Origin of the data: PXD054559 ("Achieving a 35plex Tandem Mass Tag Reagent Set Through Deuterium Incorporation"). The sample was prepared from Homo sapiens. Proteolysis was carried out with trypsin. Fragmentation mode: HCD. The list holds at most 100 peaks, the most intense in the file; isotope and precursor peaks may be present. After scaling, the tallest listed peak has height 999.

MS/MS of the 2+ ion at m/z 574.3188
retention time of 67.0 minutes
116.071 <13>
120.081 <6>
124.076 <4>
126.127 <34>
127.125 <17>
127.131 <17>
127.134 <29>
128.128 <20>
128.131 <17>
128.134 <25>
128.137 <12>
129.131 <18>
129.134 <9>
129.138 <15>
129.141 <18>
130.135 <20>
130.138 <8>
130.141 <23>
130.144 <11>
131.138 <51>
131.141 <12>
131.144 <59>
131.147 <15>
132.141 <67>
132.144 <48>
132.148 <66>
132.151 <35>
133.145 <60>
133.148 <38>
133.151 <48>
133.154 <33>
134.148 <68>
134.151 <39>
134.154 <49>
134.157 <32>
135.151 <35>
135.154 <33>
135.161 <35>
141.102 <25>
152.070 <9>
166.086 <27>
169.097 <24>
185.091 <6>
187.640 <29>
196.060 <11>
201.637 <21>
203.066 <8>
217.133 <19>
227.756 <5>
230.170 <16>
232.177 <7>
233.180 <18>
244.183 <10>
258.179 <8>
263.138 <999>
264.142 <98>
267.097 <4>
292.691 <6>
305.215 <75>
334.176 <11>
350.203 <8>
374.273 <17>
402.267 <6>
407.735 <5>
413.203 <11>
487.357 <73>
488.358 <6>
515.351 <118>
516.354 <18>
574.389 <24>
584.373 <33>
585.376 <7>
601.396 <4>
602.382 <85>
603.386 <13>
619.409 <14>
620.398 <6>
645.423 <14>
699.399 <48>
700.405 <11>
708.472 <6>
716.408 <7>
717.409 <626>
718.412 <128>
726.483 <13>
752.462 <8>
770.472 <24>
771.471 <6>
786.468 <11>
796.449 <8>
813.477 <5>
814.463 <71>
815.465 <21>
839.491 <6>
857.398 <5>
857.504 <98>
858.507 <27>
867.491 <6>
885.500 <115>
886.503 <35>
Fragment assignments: Imm-F (120.081); tag reporter (126.127); tag reporter (127.125); tag reporter (127.131); tag reporter (127.134); tag reporter (128.128); tag reporter (128.131); tag reporter (128.134); tag reporter (128.137); tag reporter (129.131); tag reporter (129.134); tag reporter (129.138); tag reporter (129.141); tag reporter (130.135); tag reporter (130.138); tag reporter (130.141); tag reporter (130.144); tag reporter (131.138); tag reporter (131.141); tag reporter (131.144); tag reporter (131.147); tag reporter (132.141); tag reporter (132.144); tag reporter (132.148); tag reporter (132.151); tag reporter (133.145); tag reporter (133.148); tag reporter (133.151); tag reporter (133.154); tag reporter (134.148); tag reporter (134.151); tag reporter (134.154); tag reporter (134.157); tag reporter (135.151); tag reporter (135.154); tag reporter (135.161); int(PA-CO) (141.102); y1 (166.086); int(PA) (169.097); int(SD) (203.066); y2 (263.138); y2 iso1 (264.142); cleaved tag (305.215); y3 (334.176); a1 (374.273); b1 (402.267); int(LSDP) (413.203); a2 (487.357); a2 iso1 (488.358); b2 (515.351); b2 iso1 (516.354); b3-H2O (584.373); b3-H2O iso1 (585.376); b3 (602.382); b3 iso1 (603.386); b4-H2O (699.399); b4-H2O iso1 (700.405); b4 (717.409); b4 iso1 (718.412); a5 (786.468); b5-H2O (796.449); b5 (814.463); b5 iso1 (815.465); a6 (857.504); a6 iso1 (858.507); b6-H2O (867.491); b6 (885.500); b6 iso1 (886.503)
Candidate: (+304.21)-PLSDPAPF
How sure: 99%
PTMs: a TMTpro tag on the N-terminus
Calculated monoisotopic mass: 1146.6246 Da
Mass error: -1.3 ppm
Intensity explained: 92%
Bond coverage: 7 of 7
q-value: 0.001
Protein match: Tumor protein D54 (TPD52L2, O43399)
Residues: 199-206
Taxon: Homo sapiens
Order not shown by the fragments: none